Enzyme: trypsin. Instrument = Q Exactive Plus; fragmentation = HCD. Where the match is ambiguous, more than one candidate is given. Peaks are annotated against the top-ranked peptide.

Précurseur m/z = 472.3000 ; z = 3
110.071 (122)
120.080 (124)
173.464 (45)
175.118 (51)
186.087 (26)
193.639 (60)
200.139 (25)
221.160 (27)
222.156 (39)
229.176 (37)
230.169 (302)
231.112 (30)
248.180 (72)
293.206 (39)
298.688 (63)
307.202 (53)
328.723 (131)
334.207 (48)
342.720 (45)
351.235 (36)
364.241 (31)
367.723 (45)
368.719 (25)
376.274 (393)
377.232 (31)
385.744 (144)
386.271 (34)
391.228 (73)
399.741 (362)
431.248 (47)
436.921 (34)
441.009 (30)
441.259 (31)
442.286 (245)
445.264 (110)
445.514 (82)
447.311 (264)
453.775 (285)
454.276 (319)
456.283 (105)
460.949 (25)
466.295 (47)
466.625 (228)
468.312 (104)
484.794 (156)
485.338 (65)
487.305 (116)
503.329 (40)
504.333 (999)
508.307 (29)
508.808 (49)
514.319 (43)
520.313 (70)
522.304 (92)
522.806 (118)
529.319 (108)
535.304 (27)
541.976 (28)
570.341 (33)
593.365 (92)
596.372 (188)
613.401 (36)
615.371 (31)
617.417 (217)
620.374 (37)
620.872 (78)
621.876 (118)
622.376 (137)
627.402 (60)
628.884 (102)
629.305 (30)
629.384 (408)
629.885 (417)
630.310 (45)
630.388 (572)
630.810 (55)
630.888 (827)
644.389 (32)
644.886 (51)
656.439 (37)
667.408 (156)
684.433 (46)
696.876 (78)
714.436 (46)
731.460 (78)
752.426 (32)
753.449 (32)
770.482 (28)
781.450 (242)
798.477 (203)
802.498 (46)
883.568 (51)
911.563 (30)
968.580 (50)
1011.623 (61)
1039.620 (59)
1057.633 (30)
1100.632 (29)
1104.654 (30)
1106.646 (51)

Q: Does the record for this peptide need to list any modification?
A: Yes, the peptide carries a TMT 6/10/11-plex tag on the N-terminus and a TMT 6/10/11-plex tag on K9.

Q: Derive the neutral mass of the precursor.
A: With 1.00728 as the proton mass, (m/z − 1.00728) × 3 = 1413.878 Da.

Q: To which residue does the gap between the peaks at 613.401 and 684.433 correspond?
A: That is a gap of 71.032, so it matches alanine (A) (residue mass 71.037).

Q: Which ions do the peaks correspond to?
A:
| m/z | ion |
|---|---|
| 376.274 | y1 |
| 447.311 | y2 |
| 504.333 | y3 |
| 617.417 | y4 |
| 731.460 | y5 |
| 802.498 | y6 |
| 386.271 | b1 |
| 193.639 | b1²⁺ |
| 485.338 | b2 |
| 613.401 | b3 |
| 307.202 | b3²⁺ |
| 684.433 | b4 |
| 342.720 | b4²⁺ |
| 798.477 | b5 |
| 399.741 | b5²⁺ |
| 911.563 | b6 |
| 456.283 | b6²⁺ |
| 968.580 | b7 |
| 484.794 | b7²⁺ |
| 1039.620 | b8 |
| 520.313 | b8²⁺ |
| 487.305 | y3-NH3 |
| 714.436 | y5-NH3 |
| 468.312 | b2-NH3 |
| 596.372 | b3-NH3 |
| 298.688 | b3-NH3²⁺ |
| 667.408 | b4-NH3 |
| 334.207 | b4-NH3²⁺ |
| 781.450 | b5-NH3 |
| 391.228 | b5-NH3²⁺ |
| 656.439 | a4 |
| 770.482 | a5 |
| 883.568 | a6 |
| 1011.623 | a8 |
| 466.295 | p-H2O³⁺ |
| 466.625 | p-NH3³⁺ |
| 186.087 | AN internal |
| 230.169 | cleaved tag |

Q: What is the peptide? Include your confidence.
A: [+229.1629]-RVQANLGAK[+229.1629] [high, 99%]

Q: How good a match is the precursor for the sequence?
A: The error is -2.8 ppm, given a calculated m/z of 472.3013.